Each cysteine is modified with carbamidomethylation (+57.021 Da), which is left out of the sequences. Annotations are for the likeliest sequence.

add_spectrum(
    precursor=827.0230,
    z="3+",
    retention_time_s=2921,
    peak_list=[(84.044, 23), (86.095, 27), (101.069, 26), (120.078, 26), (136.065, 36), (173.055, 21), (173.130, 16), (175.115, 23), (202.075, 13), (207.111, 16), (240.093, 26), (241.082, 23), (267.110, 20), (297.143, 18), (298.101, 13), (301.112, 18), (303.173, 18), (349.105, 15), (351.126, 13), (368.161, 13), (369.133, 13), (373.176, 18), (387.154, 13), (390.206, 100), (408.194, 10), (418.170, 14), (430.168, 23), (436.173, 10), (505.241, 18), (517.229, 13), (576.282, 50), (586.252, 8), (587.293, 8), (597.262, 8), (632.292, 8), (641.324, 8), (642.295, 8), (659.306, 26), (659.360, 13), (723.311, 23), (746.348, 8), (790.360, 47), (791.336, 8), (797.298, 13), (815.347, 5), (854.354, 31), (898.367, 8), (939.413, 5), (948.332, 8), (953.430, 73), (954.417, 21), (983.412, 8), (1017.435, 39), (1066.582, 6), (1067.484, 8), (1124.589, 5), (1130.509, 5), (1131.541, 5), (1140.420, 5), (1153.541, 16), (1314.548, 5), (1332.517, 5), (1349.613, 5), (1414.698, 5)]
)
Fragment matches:
175.115 y1 +R
303.173 y3 +GA
390.206 y4 +S
505.241 y5 +D
576.282 y6 +A
723.311 y7 +M(ox)
854.354 y8 +M
1017.435 y9 +Y
1130.509 y10 +I
173.055 b2 +DG
301.112 b3 +Q
430.168 b4 +E
815.347 b7 +EQQ
1349.613 b12
373.176 y4-17
659.306 y7-64
790.360 y8-64
953.430 y9-64
1153.541 y11-64
1314.548 y12-17
797.298 b7-18
983.412 b9-18
1332.517 b12-17
387.154 int QEE
408.194 int IYM
84.044 immonium E-18
86.095 immonium L/I
101.069 immonium Q
120.078 immonium F
Peptide: DGQEEQQVSFNSIYMM(ox)ADSGAR, 95%
PTMs: oxidation on M16
Calculated mass: 2478.0428 Da
Precursor mass error: +1.8 ppm
Bond coverage: 13 of 21
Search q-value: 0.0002
Order taken from the database: D1-G2, E5-Q7, V8-S12, G20-A21

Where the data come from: Phosphoproteomic-style LC-MS/MS runs of what is probably Klebsiella pneumoniae, with peptides enriched by hydroxy acid-modified metal oxide chromatography (HAMMOC). Runs include enriched samples, a precipitate fraction and a magA-labelled sample set, each in duplicate. The proteins had been digested by trypsin.